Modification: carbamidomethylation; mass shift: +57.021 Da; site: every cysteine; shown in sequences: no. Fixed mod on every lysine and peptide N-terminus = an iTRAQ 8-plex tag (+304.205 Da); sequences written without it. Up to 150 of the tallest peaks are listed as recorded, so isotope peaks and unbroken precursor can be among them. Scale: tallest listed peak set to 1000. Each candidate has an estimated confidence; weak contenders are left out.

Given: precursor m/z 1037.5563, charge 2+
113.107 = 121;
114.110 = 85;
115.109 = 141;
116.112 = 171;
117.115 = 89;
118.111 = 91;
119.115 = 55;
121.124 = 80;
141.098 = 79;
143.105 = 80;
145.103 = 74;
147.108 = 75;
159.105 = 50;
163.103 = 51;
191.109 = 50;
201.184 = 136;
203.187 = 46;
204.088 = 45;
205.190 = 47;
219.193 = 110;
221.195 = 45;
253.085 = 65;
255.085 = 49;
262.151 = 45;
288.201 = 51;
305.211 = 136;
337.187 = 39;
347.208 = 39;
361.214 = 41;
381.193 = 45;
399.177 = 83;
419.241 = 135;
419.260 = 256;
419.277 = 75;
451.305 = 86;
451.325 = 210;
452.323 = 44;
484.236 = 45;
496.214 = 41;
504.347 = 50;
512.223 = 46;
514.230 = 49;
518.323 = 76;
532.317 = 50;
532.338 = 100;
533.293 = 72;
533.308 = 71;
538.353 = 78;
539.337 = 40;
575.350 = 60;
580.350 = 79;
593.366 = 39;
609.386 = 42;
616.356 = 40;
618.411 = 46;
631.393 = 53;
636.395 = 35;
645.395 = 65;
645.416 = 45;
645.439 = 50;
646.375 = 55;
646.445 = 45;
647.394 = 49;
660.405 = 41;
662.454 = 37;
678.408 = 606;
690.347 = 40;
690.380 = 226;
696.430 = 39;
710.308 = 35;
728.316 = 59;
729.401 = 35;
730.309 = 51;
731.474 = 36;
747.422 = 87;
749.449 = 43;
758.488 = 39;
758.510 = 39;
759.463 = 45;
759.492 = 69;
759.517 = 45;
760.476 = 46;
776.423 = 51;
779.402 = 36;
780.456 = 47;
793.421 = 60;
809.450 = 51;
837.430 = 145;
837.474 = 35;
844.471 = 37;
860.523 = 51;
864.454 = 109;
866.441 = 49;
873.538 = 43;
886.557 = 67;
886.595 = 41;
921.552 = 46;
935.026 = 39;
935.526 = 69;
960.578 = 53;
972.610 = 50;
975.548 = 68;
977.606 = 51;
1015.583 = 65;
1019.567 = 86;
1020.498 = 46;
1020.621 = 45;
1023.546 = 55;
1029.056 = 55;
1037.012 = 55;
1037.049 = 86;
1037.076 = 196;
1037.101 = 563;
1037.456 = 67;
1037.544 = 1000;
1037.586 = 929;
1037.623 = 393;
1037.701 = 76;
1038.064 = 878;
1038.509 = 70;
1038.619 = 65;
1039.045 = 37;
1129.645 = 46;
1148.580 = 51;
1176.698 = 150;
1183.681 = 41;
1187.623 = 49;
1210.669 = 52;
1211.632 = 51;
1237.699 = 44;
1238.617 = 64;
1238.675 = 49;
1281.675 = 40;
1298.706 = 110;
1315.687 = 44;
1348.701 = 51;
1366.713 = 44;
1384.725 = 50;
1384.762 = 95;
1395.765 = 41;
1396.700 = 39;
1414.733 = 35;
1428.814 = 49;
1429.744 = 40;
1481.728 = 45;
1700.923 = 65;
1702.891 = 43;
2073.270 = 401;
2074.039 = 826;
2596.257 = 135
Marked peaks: 262.151 -> y(2), 361.214 -> y(3), 793.421 -> y(7), 864.454 -> y(8), 1384.725 -> y(12), 419.260 -> b(1), 518.323 -> b(2), 575.350 -> b(3), 690.380 -> b(4), 837.430 -> b(5), 1281.675 -> b(9), 1396.700 -> b(10), 1366.713 -> y(12)-H2O, 1481.728 -> y(13)-H2O, 809.450 -> a(5), 1029.056 -> prec-NH3 2+, 1037.544 -> prec 2+, 305.211 -> whole tag, 113.107 -> reporter ion, 114.110 -> reporter ion, 115.109 -> reporter ion, 116.112 -> reporter ion, 117.115 -> reporter ion, 118.111 -> reporter ion, 119.115 -> reporter ion
Best hit: NVGDFPYIAN[+0.9840]GFLVSR
Est. probability: 0.65
Next best: something unlisted (0.35)
Precursor neutral mass: 2073.098 Da

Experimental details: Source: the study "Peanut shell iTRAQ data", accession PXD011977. The sample under study is from Arachis hypogaea. Sample details: run type: fraction series; material: shell; extract: high-pH reversed-phase peptide fraction; itraq channels: mixed treatment conditions. The digestion used trypsin. The experiment used TripleTOF 5600 as its mass spectrometer.